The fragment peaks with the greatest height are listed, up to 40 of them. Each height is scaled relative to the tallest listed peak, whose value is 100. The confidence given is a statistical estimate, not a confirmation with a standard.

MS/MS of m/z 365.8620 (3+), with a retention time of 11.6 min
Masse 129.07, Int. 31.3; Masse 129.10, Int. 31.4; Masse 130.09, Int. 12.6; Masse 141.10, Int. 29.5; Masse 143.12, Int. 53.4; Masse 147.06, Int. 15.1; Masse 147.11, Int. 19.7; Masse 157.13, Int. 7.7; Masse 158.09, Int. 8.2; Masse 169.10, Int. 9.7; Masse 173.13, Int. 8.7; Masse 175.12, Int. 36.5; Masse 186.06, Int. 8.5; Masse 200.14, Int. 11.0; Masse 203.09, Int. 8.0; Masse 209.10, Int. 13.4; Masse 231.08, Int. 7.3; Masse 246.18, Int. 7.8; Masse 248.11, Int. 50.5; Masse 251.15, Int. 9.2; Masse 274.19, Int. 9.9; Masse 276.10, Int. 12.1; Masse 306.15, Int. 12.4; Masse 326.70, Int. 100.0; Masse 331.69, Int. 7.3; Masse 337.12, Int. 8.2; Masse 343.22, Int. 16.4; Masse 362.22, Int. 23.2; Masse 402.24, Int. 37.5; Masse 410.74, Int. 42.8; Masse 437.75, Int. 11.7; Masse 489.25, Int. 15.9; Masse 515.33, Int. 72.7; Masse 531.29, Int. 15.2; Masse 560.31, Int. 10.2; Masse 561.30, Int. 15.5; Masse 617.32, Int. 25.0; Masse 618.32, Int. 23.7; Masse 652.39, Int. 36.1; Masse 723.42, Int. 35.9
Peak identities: int(PA-28) 141.10 | y1-17 158.09 | int(PA) 169.10 | y1 175.12 | int(AH) 209.10 | a2 248.11 | int(HL) 251.15 | y2 274.19 | b2 276.10 | int(PAH) 306.15 | y5^2 326.70 | y6^2 362.22 | y3 402.24 | y7^2 410.74 | y8-17^2 489.25 | y4 515.33 | y5 652.39 | y6 723.42
Peptide candidates: {"TC(+71.04)PAHLQVR": "moderate"}
Observed mass: 1094.564 Da

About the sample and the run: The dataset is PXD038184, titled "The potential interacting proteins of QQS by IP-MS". Sample organism: Arabidopsis thaliana. The sample: material: anthers; time: flower stage 12-15; extract: immunoprecipitate. The digestion used trypsin. Setup: LTQ, HCD.